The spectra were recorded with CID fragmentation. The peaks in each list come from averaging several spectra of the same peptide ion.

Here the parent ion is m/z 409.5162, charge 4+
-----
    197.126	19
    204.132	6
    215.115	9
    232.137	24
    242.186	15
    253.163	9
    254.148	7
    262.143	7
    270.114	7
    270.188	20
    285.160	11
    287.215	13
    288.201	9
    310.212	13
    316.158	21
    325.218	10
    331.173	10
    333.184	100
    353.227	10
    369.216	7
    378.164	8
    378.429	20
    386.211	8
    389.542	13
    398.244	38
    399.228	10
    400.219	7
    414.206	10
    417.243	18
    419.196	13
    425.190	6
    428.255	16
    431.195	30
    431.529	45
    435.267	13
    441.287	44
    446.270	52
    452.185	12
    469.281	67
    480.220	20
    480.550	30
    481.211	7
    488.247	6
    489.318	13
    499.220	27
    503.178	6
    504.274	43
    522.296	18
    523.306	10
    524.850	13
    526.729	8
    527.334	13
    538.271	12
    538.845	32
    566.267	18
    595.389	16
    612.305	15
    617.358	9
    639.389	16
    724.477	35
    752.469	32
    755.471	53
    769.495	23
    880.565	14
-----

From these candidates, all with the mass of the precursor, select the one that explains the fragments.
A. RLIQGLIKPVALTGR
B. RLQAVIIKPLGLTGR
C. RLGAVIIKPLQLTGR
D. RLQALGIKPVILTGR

Option D. Ion types: b and y; matched: 5 for A, 7 for B, 6 for C and 14 for D.

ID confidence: high, 99%
Explained peaks:
- internal PV, 197.126
- y2-NH3, 215.115
- y2, 232.137
- internal IK, 242.186
- b2-NH3, 253.163
- b2, 270.188
- internal PVI, 310.212
- y3-NH3, 316.158
- internal KPV, 325.218
- y3, 333.184
- b3, 398.244
- y4-H2O, 428.255
- a4, 441.287
- y4, 446.270
- b4, 469.281
- b9 2+, 489.318
- y10 2+, 527.334
- b10 2+, 538.845
- b11 2+, 595.389
- b6, 639.389
- a7, 724.477
- b7, 752.469
- y7, 755.471
- b8, 880.565